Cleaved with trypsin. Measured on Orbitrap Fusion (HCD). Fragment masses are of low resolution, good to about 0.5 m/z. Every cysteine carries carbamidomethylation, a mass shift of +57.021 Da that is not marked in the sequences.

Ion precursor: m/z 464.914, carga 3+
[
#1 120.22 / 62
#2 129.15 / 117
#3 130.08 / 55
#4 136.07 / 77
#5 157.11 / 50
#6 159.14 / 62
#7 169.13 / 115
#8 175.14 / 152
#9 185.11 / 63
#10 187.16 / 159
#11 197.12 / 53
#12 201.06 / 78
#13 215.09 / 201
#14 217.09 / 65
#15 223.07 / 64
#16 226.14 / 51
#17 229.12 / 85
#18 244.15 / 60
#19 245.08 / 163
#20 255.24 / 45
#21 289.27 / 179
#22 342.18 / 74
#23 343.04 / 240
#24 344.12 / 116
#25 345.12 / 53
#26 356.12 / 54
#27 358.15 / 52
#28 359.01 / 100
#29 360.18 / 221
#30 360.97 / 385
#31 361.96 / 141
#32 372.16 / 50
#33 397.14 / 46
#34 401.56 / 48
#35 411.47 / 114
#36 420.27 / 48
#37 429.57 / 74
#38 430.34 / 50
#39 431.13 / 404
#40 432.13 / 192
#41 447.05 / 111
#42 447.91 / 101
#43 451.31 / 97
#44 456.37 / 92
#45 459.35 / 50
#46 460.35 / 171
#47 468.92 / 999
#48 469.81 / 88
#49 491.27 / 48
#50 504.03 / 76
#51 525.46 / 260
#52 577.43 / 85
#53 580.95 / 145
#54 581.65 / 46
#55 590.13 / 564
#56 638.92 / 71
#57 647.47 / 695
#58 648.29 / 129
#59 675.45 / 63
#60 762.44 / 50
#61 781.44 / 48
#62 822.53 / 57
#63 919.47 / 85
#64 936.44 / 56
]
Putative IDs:
#1 VDELPFDFVRR - almost certain, 99%
Elemental formula: C64H97N17O18 | Monoisotopic mass: 1391.7197 Da | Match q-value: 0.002 | Observed mass: 1391.720 Da | Order not shown by the fragments: F6-D7, F8-R10
Matched peaks: {"175.14": "y1", "577.43": "y4", "289.27": "y4(2+)", "420.27": "y6(2+)", "936.44": "y7", "468.92": "y7(2+)", "525.46": "y8(2+)", "590.13": "y9(2+)", "647.47": "y10(2+)", "215.09": "b2", "919.47": "y7-17", "580.95": "y9-18(2+)", "197.12": "b2-18", "187.16": "a2", "120.22": "imm(F)"}